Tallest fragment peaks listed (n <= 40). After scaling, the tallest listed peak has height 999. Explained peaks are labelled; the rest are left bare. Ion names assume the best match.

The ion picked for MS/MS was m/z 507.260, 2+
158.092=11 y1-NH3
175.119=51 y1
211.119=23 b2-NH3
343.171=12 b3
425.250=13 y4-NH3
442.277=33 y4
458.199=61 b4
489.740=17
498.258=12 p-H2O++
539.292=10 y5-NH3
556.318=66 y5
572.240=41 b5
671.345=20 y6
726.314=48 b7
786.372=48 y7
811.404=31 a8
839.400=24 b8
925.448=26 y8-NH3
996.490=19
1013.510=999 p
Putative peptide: ARDDNPGLR
Confidence: 99%
Could also be: n/a
Theoretical neutral mass: 1012.5050 Da; Matched intensity: 98%; Precursor neutral mass: 1012.505 Da; Order not shown by the fragments: A1-R2, P6-G7

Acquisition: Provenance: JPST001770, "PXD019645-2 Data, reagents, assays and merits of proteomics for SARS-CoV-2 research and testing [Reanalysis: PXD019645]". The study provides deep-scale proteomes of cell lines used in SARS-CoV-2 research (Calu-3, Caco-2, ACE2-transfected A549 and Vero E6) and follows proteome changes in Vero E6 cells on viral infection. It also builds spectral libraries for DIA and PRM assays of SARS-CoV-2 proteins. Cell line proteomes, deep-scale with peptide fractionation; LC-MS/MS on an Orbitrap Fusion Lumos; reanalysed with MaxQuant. Proteolytic enzyme: trypsin. Spectra from Orbitrap Fusion Lumos.